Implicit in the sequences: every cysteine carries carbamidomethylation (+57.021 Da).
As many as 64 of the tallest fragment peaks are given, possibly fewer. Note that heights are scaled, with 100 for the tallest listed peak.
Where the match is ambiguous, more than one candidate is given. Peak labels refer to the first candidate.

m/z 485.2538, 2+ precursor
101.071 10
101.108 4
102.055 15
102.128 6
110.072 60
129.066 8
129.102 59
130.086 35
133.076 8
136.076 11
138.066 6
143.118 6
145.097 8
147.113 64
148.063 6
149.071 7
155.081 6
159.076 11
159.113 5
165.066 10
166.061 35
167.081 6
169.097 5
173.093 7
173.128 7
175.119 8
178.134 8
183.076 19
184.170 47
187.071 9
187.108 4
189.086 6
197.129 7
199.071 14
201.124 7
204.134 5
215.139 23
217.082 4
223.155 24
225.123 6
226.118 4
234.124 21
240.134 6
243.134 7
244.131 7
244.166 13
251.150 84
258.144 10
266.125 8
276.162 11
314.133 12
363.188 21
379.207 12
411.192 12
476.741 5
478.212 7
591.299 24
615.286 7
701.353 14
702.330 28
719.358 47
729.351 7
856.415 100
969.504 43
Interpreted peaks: 147.113 is y(1) +K; 363.188 is y(3) +SE; 478.212 is y(4) +D; 591.299 is y(5) +L; 719.358 is y(6) +Q; 856.415 is y(7) +H; 251.150 is b(2) +LH; 379.207 is b(3) +Q; 129.102 is y(1)-H2O; 130.086 is y(1)-NH3; 258.144 is y(2)-H2O; 701.353 is y(6)-H2O; 702.330 is y(6)-NH3; 223.155 is a(2); 476.741 is p-NH3^2; 969.504 is p; 189.086 is internal-SE-CO; 199.071 is internal-SE-H2O; 217.082 is internal-SE; 266.125 is internal-HQ; 101.071 is imm Q; 101.108 is imm K; 102.055 is imm E; 110.072 is imm H
Possible peptides: {"LHQLDSEK": 0.99}
PTMs: none
Chemical formula: C41H68N12O15
Calculated mass: 968.4927 Da
Mass error: +0.3 ppm
Explained intensity: 63%
Bond coverage: 6 of 7
Protein match: Tripeptidyl-peptidase 2 (tpp2, R4GDQ0)

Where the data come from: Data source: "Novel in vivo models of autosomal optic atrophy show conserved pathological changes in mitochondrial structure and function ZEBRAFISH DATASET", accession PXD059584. The sample derives from Danio rerio. Recorded for this sample: material: larval heads. The digesting enzyme was trypsin. MS instrument: Q Exactive. The peak lists were processed by MaxQuant, which moves fragments of known charge to their 1+ m/z.